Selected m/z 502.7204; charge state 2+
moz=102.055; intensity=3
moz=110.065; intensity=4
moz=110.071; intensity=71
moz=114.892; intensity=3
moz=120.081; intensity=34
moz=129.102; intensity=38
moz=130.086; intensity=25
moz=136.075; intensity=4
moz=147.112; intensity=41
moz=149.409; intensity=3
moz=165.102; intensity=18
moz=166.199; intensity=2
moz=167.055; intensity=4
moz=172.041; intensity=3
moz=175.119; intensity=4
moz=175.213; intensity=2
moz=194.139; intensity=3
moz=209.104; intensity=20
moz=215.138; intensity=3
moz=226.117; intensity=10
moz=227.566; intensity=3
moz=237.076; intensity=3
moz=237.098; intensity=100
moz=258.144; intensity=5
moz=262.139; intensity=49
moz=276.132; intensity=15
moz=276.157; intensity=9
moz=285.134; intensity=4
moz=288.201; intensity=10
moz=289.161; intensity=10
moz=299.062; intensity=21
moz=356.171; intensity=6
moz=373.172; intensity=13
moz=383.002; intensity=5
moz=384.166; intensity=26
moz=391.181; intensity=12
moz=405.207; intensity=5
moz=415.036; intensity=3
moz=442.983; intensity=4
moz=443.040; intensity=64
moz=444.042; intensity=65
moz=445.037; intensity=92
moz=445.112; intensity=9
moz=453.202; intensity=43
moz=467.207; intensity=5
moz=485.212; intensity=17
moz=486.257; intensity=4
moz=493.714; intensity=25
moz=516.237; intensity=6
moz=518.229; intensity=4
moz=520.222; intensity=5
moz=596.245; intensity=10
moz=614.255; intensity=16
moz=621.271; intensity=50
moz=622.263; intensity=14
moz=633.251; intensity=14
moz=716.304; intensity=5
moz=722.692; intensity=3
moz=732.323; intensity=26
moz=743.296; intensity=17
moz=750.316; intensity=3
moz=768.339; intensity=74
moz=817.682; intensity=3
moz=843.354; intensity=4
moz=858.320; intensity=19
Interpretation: (ac)-GHFTEEDK, probability 0.99
Error: +1.5 ppm
Matched intensity: 61%
Cleavages seen: 7 of 7
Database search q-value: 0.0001
Ion assignments:
ion	m/z
y1	147.112
y2	262.139
y3	391.181
y4	520.222
y5	621.271
y6	768.339
y7^2+	453.202
b2	237.098
b3	384.166
b4	485.212
b5	614.255
b6	743.296
b7	858.320
y1-H2O	129.102
y1-NH3	130.086
y3-H2O	373.172
b4-H2O	467.207
b5-H2O	596.245
a2	209.104
a3	356.171
precursor-H2O^2+	493.714
int HF	285.134
imm. E	102.055
imm. H	110.071
imm. F	120.081

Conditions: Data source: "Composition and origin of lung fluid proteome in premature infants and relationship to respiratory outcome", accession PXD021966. Source species: Homo sapiens. Global proteomics of tracheal aspirate and plasma from intubated extremely premature infants with lung injury, to find the composition and origin of lung fluid proteins and candidate biomarkers of later respiratory outcome. This deposit contains tracheal aspirate and plasma runs from different infants. The protease here was trypsin. Which instrument and fragmentation? Q Exactive and HCD.